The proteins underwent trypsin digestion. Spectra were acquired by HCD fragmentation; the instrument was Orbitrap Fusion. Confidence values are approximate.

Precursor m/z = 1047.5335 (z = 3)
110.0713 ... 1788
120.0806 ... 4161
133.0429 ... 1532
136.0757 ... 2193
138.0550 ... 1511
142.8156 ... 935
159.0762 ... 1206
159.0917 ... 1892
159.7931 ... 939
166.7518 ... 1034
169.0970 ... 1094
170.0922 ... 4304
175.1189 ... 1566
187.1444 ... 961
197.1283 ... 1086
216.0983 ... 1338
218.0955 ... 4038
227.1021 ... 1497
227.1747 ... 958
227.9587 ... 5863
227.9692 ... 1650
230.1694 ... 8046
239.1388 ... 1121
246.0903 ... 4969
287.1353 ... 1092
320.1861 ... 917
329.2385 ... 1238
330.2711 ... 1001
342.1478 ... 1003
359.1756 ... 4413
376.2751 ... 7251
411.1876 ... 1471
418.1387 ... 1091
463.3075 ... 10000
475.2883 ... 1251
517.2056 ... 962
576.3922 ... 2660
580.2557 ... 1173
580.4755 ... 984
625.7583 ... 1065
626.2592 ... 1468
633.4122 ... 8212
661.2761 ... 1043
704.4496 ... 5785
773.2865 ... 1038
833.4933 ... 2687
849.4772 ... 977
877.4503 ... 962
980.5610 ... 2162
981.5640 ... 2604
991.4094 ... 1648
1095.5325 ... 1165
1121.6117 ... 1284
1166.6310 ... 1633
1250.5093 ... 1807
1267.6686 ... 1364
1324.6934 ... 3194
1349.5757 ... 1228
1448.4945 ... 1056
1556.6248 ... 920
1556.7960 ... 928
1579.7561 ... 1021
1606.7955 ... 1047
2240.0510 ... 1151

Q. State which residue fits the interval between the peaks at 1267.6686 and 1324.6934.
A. A difference of 57.0248 is observed; it matches glycine (G), residue mass 57.0215.

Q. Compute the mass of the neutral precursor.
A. 3139.579 Da [(m/z − 1.00728) × 3].

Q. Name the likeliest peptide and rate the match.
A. NMITGTSQADC[Carbamidomethyl]AVLIVAAGTGEFEAGISK[TMT6plex], probability 0.99

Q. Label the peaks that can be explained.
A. 120.0806 Imm-F, 133.0429 Imm-C(cam), 159.0762 internal TG, 216.0983 internal SQ, 218.0955 a2, 227.1747 internal LI, 230.1694 tag ion, 246.0903 b2, 287.1353 internal SQA, 342.1478 b3-NH3, 359.1756 b3, 376.2751 y1, 418.1387 internal ADC[Carbamidomethyl]A, 463.3075 y2, 576.3922 y3, 633.4122 y4, 704.4496 y5, 833.4933 y6, 980.5610 y7, 981.5640 y18²⁺, 1166.6310 y9, 1250.5093 b12, 1267.6686 y10, 1324.6934 y11, 1349.5757 b13

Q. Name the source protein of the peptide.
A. Elongation factor 1-alpha 1 (eEF1alpha1, P08736), residues 101 to 129; the same sequence is also encoded elsewhere (other genes: 1).

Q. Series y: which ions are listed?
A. y1, y2, y3, y4, y5, y6, y7, y9, y10, y11 and y18.

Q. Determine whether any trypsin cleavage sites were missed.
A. None were missed.

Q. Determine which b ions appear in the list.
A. b2, b3, b12 and b13.